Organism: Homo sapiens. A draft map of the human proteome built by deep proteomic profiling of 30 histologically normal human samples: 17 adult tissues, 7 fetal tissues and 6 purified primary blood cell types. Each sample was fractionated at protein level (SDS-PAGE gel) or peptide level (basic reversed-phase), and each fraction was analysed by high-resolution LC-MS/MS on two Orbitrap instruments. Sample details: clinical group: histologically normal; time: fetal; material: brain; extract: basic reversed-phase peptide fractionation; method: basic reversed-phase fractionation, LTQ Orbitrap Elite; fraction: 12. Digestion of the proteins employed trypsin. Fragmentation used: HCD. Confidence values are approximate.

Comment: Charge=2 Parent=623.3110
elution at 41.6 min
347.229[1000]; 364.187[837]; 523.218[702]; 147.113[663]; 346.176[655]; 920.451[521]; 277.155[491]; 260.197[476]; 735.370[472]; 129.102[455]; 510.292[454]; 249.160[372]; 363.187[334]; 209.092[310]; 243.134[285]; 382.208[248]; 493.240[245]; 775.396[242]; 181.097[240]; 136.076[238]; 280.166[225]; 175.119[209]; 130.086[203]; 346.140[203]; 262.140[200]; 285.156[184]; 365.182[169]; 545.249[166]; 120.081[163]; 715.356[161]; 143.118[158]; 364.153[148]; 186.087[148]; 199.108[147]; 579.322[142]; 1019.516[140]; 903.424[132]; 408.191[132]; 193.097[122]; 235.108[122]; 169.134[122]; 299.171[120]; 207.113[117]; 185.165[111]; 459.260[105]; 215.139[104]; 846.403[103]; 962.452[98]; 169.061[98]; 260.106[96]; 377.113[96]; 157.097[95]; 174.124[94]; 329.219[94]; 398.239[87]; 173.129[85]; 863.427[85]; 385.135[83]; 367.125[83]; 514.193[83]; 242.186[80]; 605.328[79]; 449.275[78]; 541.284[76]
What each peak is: 523.218 -> y4, 147.113 -> y1, 920.451 -> y8, 735.370 -> y6, 129.102 -> y1-H2O, 363.187 -> y3, 209.092 -> b2-H2O, 382.208 -> internal PVGQ, 493.240 -> b5-H2O, 130.086 -> y1-NH3, 262.140 -> y2, 285.156 -> internal VGQ, 365.182 -> b4-H2O, 199.108 -> a2, 1019.516 -> y9, 903.424 -> y8-NH3, 299.171 -> internal GQI, 846.403 -> y7-NH3, 377.113 -> internal C(cam)TD, 398.239 -> internal VGQI, 863.427 -> y7
First choice: EPVGQIVC(cam)TDK
Match confidence: confident, 99%
Next best: none close
Formula: C52H88N14O19S; Monoisotopic mass: 1244.6071 Da; Explained intensity: 38%; Protein's organism: Homo sapiens; Precursor neutral mass: 1244.607 Da; Order not fixed by the main ion series: E1-P2, I6-V7